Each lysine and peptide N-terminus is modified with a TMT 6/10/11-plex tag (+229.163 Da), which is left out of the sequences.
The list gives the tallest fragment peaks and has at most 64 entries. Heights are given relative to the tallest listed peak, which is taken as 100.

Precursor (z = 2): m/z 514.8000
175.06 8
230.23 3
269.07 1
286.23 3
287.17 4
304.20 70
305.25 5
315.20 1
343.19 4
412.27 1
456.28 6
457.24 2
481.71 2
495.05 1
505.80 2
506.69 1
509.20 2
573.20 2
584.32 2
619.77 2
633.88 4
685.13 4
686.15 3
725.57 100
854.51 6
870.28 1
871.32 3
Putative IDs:
* LLGPDER - 0.90
Matched intensity: 82%
Bonds covered: 4 of 6
Protein's organism: Homo sapiens
Neutral mass: 1027.585 Da
Residues whose order the peaks leave open: G3-D5
Annotation: 175.06: y1 | 286.23: y2-18 | 304.20: y2 | 315.20: a1 | 343.19: b1 | 456.28: b2 | 505.80: parent-18^2+ | 725.57: b5 | 854.51: b6

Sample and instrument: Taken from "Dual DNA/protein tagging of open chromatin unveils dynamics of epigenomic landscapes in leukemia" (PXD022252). Taxon: Homo sapiens. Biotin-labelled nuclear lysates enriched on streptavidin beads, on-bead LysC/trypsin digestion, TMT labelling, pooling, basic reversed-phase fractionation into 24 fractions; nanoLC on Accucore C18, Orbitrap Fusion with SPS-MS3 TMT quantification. Proteolysis was carried out with trypsin. The instrument in this experiment was LTQ Orbitrap; ions were fragmented by CID. Fragment masses are of low resolution, good to about 0.5 m/z.